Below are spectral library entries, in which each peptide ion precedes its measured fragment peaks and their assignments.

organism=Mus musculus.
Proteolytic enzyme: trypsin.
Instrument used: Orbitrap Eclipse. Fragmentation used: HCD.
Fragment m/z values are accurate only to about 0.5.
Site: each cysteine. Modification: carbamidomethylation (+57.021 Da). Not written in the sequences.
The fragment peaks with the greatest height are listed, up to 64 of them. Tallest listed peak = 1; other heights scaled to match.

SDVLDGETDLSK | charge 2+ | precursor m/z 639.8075
185.3 | 0.06
187.1 | 0.05
201.2 | 0.04
203.0 | 0.12 b(2)
213.1 | 0.06
215.2 | 0.04
219.1 | 0.03
234.1 | 0.04 y(2)
244.3 | 0.04
274.1 | 0.04 a(3)
302.2 | 0.25 b(3)
343.3 | 0.05
347.2 | 0.07
388.6 | 0.08
394.0 | 0.04
402.2 | 0.03
403.8 | 0.03
408.6 | 0.04
417.3 | 0.04
426.2 | 0.04
458.3 | 0.03
462.2 | 0.04 y(4)
477.1 | 0.04
489.4 | 0.03
530.4 | 0.04 b(5)
532.5 | 0.03
547.8 | 0.07
549.4 | 0.04
560.3 | 0.03
563.3 | 0.08 y(5)
572.6 | 0.04
617.5 | 0.04
618.3 | 0.04
631.4 | 0.05
633.8 | 0.04
634.5 | 0.03
692.3 | 0.04 y(6)
731.2 | 0.04
732.4 | 0.05 y(7)-17
738.9 | 0.04
749.4 | 0.26 y(7)
763.3 | 0.04
768.4 | 0.04
769.4 | 0.04
773.8 | 0.04
799.4 | 0.07 b(8)-18
800.4 | 0.04 b(8)-18 isotope
801.7 | 0.04
802.6 | 0.04
809.2 | 0.07
831.7 | 0.05
837.9 | 0.13
846.4 | 0.06 y(8)-18
864.5 | 0.56 y(8)
867.5 | 0.04
872.9 | 0.12
881.4 | 1.00
882.2 | 0.07
900.8 | 0.04
965.7 | 0.04
976.5 | 0.05
977.6 | 0.47 y(9)
978.7 | 0.05 y(9) isotope
1064.7 | 0.03
Chance of being right: 0.99

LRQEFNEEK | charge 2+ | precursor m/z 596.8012
185.0 | 0.06
186.1 | 0.07
235.1 | 0.08
240.2 | 0.06
246.0 | 0.10
247.1 | 0.09
253.2 | 0.12 b(2)-17
258.2 | 0.38 y(2)-18
270.2 | 0.08 b(2)
276.2 | 0.27 y(2)
301.1 | 0.06
324.0 | 0.08
332.2 | 0.22
333.3 | 0.19
351.2 | 0.14
386.0 | 0.17
387.1 | 0.12
394.4 | 0.10
402.3 | 0.06
405.2 | 0.11 y(3)
423.2 | 0.07
436.6 | 0.07
450.3 | 0.08
450.9 | 0.06
459.2 | 0.08
464.8 | 0.12
482.4 | 0.07
485.4 | 0.05
510.3 | 0.07 b(4)-17
519.2 | 0.09 y(4)
527.2 | 0.18 b(4)
528.3 | 0.08 b(4) isotope
531.7 | 0.14
534.3 | 0.07
540.2 | 0.13
547.7 | 0.10
557.3 | 0.06
564.7 | 0.07
570.7 | 0.09
578.1 | 0.07
579.1 | 0.09
587.8 | 0.54 p-18(2+)
588.3 | 0.34
588.8 | 0.06
591.2 | 0.05
599.4 | 0.09
646.4 | 0.08 a(5)
666.5 | 0.09 y(5)
674.6 | 0.23 b(5)
788.5 | 0.41 b(6)
791.4 | 0.19
805.3 | 0.08
845.4 | 0.08
889.6 | 0.34
906.3 | 0.06
917.5 | 0.97 b(7)
918.1 | 0.11
918.5 | 0.07
923.4 | 0.06 y(7)
958.6 | 0.12
1018.5 | 0.20 a(8)
1046.6 | 1.00 b(8)
1055.9 | 0.06
1064.5 | 0.08
Chance of being right: 0.99

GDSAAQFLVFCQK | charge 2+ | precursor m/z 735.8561
185.3 | 0.11
187.1 | 0.17
189.1 | 0.10
197.1 | 0.16
198.0 | 0.11
201.2 | 0.14
214.2 | 0.30
215.1 | 0.12
217.0 | 0.11
242.1 | 0.24 b(3)-18
245.0 | 0.10
258.1 | 0.10
260.1 | 0.10 b(3)
275.3 | 0.09 y(2)
313.2 | 0.15 b(4)-18
316.2 | 0.16
331.2 | 0.11 b(4)
343.3 | 0.13
357.1 | 0.17
402.2 | 0.10 b(5)
435.1 | 0.16
455.2 | 0.24
472.2 | 0.11
509.4 | 0.14
526.4 | 0.15
527.6 | 0.13
529.4 | 0.15
530.4 | 0.15 b(6)
554.3 | 0.10
555.2 | 0.15
557.7 | 0.11
558.2 | 0.12
571.3 | 0.10
572.2 | 0.10
581.5 | 0.11
582.3 | 0.44 y(4)
600.4 | 0.29
601.2 | 0.13
601.7 | 0.14
605.1 | 0.12
633.9 | 0.12
640.2 | 0.12
681.5 | 0.34 y(5)
684.7 | 0.14
699.4 | 0.23
700.3 | 0.28
714.5 | 0.12
727.1 | 1.00 p-18(2+)
728.5 | 0.10
730.0 | 0.11
730.6 | 0.11
786.5 | 0.43
787.5 | 0.36
794.4 | 0.25 y(6)
843.3 | 0.10
851.7 | 0.10
899.6 | 0.43
900.6 | 0.59
941.6 | 0.60 y(7)
985.5 | 0.11
998.6 | 0.10
1042.5 | 0.27
1052.7 | 0.19
1069.7 | 0.20 y(8)
Chance of being right: 0.99